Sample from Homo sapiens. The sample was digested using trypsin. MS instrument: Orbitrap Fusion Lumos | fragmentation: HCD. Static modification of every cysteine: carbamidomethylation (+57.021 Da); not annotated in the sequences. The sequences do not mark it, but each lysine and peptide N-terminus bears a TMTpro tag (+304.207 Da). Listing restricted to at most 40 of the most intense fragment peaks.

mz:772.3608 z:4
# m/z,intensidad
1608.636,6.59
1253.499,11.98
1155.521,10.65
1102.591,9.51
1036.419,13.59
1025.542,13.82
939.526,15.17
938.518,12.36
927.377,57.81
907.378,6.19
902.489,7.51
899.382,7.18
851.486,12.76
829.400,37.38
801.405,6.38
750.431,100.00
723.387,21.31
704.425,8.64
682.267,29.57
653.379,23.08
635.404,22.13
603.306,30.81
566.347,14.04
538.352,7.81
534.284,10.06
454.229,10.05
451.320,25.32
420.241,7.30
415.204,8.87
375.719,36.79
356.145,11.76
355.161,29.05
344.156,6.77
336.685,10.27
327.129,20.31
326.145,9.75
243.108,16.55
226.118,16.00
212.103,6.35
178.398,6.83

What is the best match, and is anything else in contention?
DNS[Phospho]PEPNDPEEPQEVSSTPSDK
Est. probability: 0.90
Alternatives: none

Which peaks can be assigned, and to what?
[(750.431, "y4"), (927.377, "b5"), (829.400, "b5-H3PO4"), (375.719, "y4 2+"), (603.306, "b3-H3PO4"), (682.267, "int PNDPEE"), (355.161, "int EPQ"), (451.320, "y1"), (653.379, "y3"), (327.129, "int PND"), (226.118, "int PQ"), (566.347, "y2"), (1025.542, "y7"), (851.486, "y5"), (938.518, "y6"), (1253.499, "b8"), (356.145, "int PEE"), (1155.521, "b8-H3PO4"), (534.284, "b2"), (454.229, "int PQEV"), (420.241, "b1"), (899.382, "a5"), (1608.636, "b11"), (212.103, "int PN")]

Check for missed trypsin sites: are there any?
Zero missed sites.

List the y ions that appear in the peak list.
y1, y2, y3, y4, y5, y6 and y7.